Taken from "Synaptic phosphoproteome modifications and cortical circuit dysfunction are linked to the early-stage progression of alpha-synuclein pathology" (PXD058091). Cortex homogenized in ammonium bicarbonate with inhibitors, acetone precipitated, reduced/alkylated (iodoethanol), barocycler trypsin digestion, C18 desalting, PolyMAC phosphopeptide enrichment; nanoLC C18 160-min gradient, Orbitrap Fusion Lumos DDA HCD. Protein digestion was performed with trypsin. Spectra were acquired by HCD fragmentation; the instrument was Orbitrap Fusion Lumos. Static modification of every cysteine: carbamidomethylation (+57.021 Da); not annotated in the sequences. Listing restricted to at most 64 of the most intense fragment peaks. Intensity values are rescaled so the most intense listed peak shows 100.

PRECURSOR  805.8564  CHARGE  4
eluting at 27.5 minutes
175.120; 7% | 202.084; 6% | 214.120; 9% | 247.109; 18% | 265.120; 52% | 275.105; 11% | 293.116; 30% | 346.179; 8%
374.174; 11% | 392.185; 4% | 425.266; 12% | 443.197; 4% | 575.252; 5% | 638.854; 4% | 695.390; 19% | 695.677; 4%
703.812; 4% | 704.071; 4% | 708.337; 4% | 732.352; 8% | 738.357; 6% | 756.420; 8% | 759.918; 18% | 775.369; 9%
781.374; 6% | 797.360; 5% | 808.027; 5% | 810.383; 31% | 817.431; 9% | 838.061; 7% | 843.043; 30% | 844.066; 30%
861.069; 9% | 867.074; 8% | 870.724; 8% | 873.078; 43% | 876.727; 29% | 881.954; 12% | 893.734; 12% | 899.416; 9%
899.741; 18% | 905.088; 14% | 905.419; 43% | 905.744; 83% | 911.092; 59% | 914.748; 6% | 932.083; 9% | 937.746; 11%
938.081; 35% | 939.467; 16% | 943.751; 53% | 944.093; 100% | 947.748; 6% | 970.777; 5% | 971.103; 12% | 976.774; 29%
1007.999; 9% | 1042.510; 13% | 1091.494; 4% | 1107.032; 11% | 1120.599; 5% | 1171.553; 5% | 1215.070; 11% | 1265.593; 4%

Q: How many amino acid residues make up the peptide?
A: Length: 26 residues.

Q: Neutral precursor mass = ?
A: First m/z − 1.00728, then × 4: 3219.396 Da.

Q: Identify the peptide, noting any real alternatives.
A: EYVNSTSEES[+79.9663]HDEDEIRPVQQQDLHR
Posterior probability: 0.98

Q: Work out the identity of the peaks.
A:
y23+++ M+1	944.093
y22+++	905.744
y23+++	943.751
a2	265.120
b2	293.116
y20+++	843.043
y21+++	876.727
y24+++	976.774
y11++	695.390
y12++	759.918
y15++	939.467
y17-H3PO4++	1042.510
y14++	881.954
y3	425.266
b3-H2O	374.174
y20-H3PO4++	1215.070
b2-H2O	275.105
y18-H3PO4++	1107.032
y16++	1007.999
int. VN	214.120
y13++	817.431
y1	175.120
int. NS	202.084
b5-H2O	575.252
y9	1120.599
y19-H3PO4++	1171.553
y10++	638.854
y17++	1091.494
b3	392.185
y21-H3PO4++	1265.593

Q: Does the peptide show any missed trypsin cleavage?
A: No, none.